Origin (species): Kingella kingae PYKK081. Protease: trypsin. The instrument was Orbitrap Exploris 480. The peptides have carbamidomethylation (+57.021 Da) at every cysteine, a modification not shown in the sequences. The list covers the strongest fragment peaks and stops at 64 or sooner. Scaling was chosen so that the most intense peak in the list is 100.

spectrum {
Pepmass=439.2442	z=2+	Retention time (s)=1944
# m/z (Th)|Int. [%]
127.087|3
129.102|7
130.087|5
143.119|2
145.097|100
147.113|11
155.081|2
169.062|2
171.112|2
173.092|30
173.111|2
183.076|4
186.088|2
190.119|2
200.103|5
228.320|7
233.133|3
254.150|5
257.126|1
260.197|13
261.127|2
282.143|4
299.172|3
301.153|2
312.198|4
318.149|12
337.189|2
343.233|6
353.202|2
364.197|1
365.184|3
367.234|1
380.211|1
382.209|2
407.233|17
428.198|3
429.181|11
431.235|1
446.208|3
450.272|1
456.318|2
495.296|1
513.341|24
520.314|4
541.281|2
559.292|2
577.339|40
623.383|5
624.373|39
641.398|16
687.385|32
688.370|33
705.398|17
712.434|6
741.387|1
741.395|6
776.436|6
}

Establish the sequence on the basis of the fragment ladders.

Precursor at m/z 439.2442 and 2+, hence neutral mass 876.474 Da.

y ions in order from the C-terminus, measured from water plus a proton (19.018):
y1 147.113: +128.095 = K
y2 260.197: +113.084 = L/I
y3 407.233: +147.036 = M(+15.99)
y4 520.314: +113.081 = L/I
y5 577.339: +57.025 = G
y6 705.398: +128.059 = Q
y7 776.436: +71.038 = A
From the final y ion to the full peptide (MH+): 101.05 = T

b ions in order from the N-terminus, measured from a proton (1.007):
b2 173.092: +172.085 = tentatively A + T, order unknown
b3 301.153: +128.061 = Q

Matched to TAQGIM[Oxidation]IK, 876.474 Da calc. The steps do not tell L from I, so the letters chosen there are not shown by the ladders.

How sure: 99%
Peak assignments:
129.10 → y1-H2O
130.09 → y1-NH3
143.12 → GI-CO internal
145.10 → a2
147.11 → y1
155.08 → b2-H2O
171.11 → GI internal
173.09 → b2
186.09 → QG internal
200.10 → AQ internal
233.13 → IM[Oxidation]-CO internal
257.13 → AQG internal
260.20 → y2
261.13 → IM[Oxidation] internal
299.17 → QGI internal
301.15 → b3
318.15 → GIM[Oxidation] internal
343.23 → y3-CH4SO
353.20 → y6++
380.21 → y7-NH3++
407.23 → y3
431.24 → GIM[Oxidation]I internal
446.21 → QGIM[Oxidation] internal
456.32 → y4-CH4SO
513.34 → y5-CH4SO
520.31 → y4
577.34 → y5
641.40 → y6-CH4SO
688.37 → y6-NH3
705.40 → y6
712.43 → y7-CH4SO
776.44 → y7